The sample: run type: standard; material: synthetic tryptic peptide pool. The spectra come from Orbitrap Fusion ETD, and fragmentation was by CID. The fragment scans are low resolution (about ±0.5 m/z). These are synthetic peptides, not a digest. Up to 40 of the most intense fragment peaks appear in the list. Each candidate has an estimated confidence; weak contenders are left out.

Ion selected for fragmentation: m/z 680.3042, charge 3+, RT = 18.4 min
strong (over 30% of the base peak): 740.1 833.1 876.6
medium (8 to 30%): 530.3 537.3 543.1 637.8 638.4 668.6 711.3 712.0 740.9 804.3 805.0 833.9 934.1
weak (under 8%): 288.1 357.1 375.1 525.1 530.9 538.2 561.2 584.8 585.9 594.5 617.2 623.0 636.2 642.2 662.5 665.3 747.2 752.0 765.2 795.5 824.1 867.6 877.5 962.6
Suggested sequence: N[+0.9840]GDSGEGFSQGSHLQPHQR, 98%
Modified residues: deamidation on N1
Formula: C83H123N29O32
Precursor error: +0.9 ppm
Share of listed intensity explained: 66%
Bonds covered: 12 of 18
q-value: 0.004
Observed mass: 2037.891 Da
Stretches of unproven order: G11-L14, P16-R19
Fragment matches:
y13++	740.1
y15++	833.1
y16++	876.6
y11++	637.8
y4	537.3
y14++	804.3
y12++	711.3
y17++	934.1
y9++	530.3
b6-H2O	543.1
b6	561.2
b4	375.1
b15++	752.0
y10++	594.5
y18++	962.6
b3	288.1
y4 M+1	538.2
b8	765.2
b8-H2O	747.2
y5	665.3
b4-H2O	357.1